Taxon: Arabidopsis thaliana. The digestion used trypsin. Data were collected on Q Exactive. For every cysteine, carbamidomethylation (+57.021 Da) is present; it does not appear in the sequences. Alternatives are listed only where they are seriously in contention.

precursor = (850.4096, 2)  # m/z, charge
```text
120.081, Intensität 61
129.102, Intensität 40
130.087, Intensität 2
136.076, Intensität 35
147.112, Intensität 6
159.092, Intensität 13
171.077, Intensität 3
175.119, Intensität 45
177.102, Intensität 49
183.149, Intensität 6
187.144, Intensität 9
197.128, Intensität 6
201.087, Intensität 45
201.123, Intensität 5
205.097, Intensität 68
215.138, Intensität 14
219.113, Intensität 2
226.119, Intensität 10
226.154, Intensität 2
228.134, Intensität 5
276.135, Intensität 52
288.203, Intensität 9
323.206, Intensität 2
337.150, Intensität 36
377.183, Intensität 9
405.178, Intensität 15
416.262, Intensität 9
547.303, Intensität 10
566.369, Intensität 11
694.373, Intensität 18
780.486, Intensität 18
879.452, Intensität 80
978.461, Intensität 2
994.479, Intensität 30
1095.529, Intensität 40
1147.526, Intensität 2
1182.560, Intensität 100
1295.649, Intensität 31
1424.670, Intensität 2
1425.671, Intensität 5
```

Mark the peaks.
y1 +R (175.119), y2 +L (288.203), y3 +Q (416.262), y4 +M (547.303), y5 +F (694.373), y7 +GQ (879.452), y8 +D (994.479), y9 +T (1095.529), y10 +S (1182.560), y11 +L (1295.649), b2 +GF (205.097), b3 +A (276.135), b4 +E (405.178), a2 (177.102), a4 (377.183), int. AE (201.087), int. LS (201.123), int. FA (219.113), imm F (120.081)

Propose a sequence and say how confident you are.
* GFAELSTDGQFMQLR: almost certain

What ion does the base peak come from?
What appears at m/z 1182.560 is y10, namely the last 10 residues (STDGQFMQLR), charge 1+.